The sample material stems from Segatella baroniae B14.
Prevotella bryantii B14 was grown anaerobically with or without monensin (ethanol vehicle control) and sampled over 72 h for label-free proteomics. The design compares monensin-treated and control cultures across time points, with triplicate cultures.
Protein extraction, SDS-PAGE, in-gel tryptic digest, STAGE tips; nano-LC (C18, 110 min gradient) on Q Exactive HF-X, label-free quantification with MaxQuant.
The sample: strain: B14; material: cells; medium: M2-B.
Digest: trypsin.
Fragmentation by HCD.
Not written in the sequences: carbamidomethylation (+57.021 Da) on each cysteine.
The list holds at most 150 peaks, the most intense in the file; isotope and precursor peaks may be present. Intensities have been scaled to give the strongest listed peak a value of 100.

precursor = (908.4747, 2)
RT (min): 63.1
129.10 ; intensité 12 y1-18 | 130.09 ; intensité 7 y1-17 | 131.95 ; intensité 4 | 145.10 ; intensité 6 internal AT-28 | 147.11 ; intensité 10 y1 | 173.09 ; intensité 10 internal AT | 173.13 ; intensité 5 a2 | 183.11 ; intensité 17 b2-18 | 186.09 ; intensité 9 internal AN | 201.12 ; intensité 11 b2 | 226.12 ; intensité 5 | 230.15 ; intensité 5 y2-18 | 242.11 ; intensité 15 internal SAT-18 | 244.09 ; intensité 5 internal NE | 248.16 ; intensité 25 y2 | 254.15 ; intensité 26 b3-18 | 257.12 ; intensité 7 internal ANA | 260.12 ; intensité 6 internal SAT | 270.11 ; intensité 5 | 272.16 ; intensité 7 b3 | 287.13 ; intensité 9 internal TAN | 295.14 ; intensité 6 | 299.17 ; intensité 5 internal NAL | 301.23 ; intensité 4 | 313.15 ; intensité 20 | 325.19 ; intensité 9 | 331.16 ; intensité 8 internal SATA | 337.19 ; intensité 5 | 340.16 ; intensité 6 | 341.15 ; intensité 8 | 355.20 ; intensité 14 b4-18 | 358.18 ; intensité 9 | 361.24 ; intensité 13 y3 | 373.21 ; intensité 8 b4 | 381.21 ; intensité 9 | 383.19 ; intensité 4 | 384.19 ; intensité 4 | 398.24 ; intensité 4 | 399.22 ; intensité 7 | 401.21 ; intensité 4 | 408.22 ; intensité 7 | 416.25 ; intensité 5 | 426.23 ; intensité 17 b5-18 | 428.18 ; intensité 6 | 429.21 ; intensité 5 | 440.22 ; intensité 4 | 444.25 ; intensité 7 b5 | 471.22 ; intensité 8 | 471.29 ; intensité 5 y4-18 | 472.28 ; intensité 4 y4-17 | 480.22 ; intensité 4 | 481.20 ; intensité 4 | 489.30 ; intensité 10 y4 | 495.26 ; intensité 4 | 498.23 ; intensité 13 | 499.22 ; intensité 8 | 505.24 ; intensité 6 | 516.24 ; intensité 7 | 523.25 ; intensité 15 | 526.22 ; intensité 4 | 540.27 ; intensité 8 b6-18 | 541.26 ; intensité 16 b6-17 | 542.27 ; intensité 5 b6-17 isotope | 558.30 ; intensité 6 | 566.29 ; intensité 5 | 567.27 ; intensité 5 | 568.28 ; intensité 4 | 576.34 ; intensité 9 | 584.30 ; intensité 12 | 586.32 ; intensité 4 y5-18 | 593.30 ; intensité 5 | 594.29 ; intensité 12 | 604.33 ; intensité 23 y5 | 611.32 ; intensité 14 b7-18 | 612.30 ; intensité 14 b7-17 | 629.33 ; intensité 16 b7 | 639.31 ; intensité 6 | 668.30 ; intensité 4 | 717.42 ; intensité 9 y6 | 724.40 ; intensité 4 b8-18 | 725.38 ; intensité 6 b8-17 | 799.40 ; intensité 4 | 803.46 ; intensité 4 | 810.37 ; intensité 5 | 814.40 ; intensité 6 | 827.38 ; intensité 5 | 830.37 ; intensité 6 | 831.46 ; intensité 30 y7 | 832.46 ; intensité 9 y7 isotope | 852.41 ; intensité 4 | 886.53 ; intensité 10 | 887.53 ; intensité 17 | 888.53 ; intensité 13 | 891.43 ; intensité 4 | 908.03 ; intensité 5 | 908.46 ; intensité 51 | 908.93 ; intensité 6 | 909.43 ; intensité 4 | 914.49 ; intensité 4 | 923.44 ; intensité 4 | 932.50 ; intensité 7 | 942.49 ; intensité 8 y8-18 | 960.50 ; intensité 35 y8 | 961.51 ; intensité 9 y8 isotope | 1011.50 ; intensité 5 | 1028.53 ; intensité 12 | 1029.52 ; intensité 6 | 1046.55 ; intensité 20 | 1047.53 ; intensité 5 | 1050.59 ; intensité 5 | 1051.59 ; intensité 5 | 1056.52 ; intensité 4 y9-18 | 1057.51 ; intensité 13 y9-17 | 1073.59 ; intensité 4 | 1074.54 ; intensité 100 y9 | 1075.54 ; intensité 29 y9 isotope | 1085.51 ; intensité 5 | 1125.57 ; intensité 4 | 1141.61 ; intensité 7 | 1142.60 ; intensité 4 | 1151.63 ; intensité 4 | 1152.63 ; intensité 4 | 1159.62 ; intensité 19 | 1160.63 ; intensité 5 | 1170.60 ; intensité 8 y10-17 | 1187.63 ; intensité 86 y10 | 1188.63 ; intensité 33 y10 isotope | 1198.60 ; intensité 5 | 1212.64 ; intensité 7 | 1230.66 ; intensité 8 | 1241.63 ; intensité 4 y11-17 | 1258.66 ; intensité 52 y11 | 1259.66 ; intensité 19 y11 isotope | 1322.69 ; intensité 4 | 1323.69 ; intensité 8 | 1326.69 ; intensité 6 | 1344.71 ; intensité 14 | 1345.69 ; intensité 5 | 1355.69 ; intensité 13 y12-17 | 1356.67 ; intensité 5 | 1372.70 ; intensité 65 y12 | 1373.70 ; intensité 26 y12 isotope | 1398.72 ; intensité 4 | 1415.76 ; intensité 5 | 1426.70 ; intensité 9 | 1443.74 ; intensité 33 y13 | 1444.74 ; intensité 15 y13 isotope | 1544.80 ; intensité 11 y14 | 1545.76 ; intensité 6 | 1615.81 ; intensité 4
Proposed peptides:
#1 LSATANALNENLS[Formyl]QITK, probability 90%
Mods: formylation on S13
Elemental formula: C76H130N22O29
Intensity explained: 61%
Cleavages seen: 15 of 16
Source protein: Putative lipoprotein (PBR_1964, D8DWD4)
Residues: 465-481
Taxon: Segatella baroniae